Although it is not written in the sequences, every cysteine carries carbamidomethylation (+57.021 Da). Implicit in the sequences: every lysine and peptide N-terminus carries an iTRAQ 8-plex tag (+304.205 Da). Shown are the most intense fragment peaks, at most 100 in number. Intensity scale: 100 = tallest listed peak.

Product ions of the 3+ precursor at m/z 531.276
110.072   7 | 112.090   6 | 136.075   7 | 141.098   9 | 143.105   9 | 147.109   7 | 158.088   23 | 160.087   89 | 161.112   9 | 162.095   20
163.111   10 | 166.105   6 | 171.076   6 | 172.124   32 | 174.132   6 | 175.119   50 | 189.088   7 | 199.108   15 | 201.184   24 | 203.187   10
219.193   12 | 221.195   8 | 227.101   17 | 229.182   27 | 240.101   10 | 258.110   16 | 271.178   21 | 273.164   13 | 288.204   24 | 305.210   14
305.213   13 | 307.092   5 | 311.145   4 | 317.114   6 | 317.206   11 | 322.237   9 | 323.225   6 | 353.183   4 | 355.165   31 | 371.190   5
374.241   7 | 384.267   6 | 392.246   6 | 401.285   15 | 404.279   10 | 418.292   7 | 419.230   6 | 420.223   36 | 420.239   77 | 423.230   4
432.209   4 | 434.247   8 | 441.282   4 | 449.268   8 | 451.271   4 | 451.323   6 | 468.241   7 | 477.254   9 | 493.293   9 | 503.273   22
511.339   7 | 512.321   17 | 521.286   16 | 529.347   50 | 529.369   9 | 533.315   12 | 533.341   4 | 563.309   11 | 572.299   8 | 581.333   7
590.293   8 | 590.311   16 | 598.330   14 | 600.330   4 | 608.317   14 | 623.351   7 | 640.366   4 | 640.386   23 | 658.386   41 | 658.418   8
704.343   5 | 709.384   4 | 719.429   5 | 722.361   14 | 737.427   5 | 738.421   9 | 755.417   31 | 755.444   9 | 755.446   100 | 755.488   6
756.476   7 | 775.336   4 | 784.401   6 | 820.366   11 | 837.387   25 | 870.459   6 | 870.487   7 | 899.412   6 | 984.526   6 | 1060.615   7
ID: DTSNDPEQLLR
How sure: secure
Next best: n/a
Mods: only the fixed ones
Calculated mass: 1590.8156 Da
Assignments:
m/z 175.119: y1
m/z 271.178: y2-NH3
m/z 288.204: y2
m/z 305.213: intact tag
m/z 353.183: int(EQL-H2O)
m/z 371.190: int(EQL)
m/z 384.267: y3-NH3
m/z 392.246: a1
m/z 401.285: y3
m/z 420.239: b1
m/z 493.293: a2
m/z 503.273: b2-H2O
m/z 512.321: y4-NH3
m/z 521.286: b2
m/z 529.347: y4
m/z 590.311: b3-H2O
m/z 608.317: b3
m/z 640.386: y5-H2O
m/z 658.386: y5
m/z 704.343: b4-H2O
m/z 722.361: b4
m/z 737.427: y6-H2O
m/z 738.421: y6-NH3
m/z 755.444: y6
m/z 820.366: b5-NH3
m/z 837.387: b5
m/z 870.459: y7

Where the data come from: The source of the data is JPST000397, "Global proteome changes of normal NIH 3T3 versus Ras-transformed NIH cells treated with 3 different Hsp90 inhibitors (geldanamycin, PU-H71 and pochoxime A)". Sample species: Mus musculus. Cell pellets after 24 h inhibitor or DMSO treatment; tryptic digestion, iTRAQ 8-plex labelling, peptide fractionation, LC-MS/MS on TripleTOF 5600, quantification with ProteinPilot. Experimental condition: material: cultured fibroblast cells; time: 24 h treatment; medium: DMEM with 10% fetal bovine serum; mixed in run: normal NIH-3T3 and Ras-transformed NIH-3T3 cells treated with vehicle (DMSO), geldanamycin, PU-H71 or pochoxime A. The digest was prepared with trypsin. The peptides were measured on TripleTOF 5600.